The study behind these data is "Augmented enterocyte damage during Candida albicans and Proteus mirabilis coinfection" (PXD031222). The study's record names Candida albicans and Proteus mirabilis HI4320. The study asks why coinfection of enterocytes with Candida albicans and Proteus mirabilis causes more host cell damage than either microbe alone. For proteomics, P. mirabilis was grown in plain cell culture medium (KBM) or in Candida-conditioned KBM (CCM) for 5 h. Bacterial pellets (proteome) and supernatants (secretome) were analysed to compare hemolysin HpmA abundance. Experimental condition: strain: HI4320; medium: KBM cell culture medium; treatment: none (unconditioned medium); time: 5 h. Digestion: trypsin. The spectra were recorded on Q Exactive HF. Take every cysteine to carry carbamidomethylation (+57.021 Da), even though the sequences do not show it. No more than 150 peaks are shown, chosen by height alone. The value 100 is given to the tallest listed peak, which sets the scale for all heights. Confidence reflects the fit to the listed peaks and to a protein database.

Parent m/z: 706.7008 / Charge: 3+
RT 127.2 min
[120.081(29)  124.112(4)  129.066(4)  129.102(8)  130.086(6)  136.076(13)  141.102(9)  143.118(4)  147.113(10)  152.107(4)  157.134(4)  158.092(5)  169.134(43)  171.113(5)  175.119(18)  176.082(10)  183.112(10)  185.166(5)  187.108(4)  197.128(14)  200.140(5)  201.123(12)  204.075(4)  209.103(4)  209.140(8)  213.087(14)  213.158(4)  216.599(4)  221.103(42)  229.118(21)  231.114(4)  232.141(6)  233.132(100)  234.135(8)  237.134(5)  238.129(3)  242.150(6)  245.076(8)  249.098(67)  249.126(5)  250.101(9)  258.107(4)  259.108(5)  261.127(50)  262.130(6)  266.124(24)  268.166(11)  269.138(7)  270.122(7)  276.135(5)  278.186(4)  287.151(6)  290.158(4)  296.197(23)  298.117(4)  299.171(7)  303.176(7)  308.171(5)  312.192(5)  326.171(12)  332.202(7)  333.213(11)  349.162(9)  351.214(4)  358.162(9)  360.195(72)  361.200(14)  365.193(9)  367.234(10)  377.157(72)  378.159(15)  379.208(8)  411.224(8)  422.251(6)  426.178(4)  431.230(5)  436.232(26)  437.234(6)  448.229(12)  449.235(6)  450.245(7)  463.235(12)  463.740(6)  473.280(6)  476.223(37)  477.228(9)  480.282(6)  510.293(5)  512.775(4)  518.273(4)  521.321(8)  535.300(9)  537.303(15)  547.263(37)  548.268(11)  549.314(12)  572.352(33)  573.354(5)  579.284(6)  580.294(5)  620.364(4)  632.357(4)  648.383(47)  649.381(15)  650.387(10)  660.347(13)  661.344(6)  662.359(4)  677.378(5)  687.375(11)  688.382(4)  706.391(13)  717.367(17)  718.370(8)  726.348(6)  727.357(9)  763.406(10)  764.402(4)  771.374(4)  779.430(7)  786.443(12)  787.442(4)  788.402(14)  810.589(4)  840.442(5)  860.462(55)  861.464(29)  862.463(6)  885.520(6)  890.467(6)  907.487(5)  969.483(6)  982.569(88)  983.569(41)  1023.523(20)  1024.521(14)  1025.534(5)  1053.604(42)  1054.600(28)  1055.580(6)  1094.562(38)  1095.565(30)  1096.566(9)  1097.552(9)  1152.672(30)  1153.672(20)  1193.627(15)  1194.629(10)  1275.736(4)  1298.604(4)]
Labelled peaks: 175.119 -> y(1), 232.141 -> y(2), 379.208 -> y(3), 436.232 -> y(4), 535.300 -> y(5), 648.383 -> y(6), 763.406 -> y(7), 860.462 -> y(8), 1023.523 -> y(9), 1094.562 -> y(10), 1193.627 -> y(11), 249.098 -> b(2), 377.157 -> b(3), 476.223 -> b(4), 547.263 -> b(5), 660.347 -> b(6), 717.367 -> b(7), 788.402 -> b(8), 463.235 -> b(9)++, 512.775 -> b(10)++, 158.092 -> y(1)-NH3, 361.200 -> y(3)-H2O, 518.273 -> y(5)-NH3, 771.374 -> b(8)-NH3, 221.103 -> a(2), 349.162 -> a(3), 448.229 -> a(4), 242.150 -> int(AIG), 266.124 -> int(GAH), 299.171 -> int(QVA), 308.171 -> int(AHV), 326.171 -> int(PDL), 365.193 -> int(HQV), 120.081 -> F immonium, 136.076 -> Y immonium, 250.101 -> b(2) 13C, 378.159 -> b(3) 13C, 437.234 -> y(4) 13C, 449.235 -> a(4) 13C, 463.740 -> b(9)++ 13C, 477.228 -> b(4) 13C, 548.268 -> b(5) 13C, 649.381 -> y(6) 13C, 650.387 -> y(6) 13C2, 718.370 -> b(7) 13C, 764.402 -> y(7) 13C, 861.464 -> y(8) 13C, 862.463 -> y(8) 13C2, 1024.521 -> y(9) 13C, 1095.565 -> y(10) 13C, 1096.566 -> y(10) 13C2, 1194.629 -> y(11) 13C
Interpretation: [-17.0265]-QHQVAIGAHVAYPDLVGFGR - near certain
Modifications: cyclisation to pyroglutamate on the N-terminus
Elemental formula: C97H144N28O26
Precursor error: -0.0 ppm
Intensity explained: 44%
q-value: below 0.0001
Organism: Proteus mirabilis
Further peaks fit a co-eluting peptide: M[+15.9949]IVAPVVDVLQGR, 2+, precursor 706.90. Ions: 261.127 -> b(2), 360.195 -> b(3), 431.230 -> b(4), 473.280 -> y(4), 572.352 -> y(5), 687.375 -> y(6), 786.443 -> y(7), 885.520 -> y(8), 982.569 -> y(9), 1053.604 -> b(10), 1152.672 -> y(11)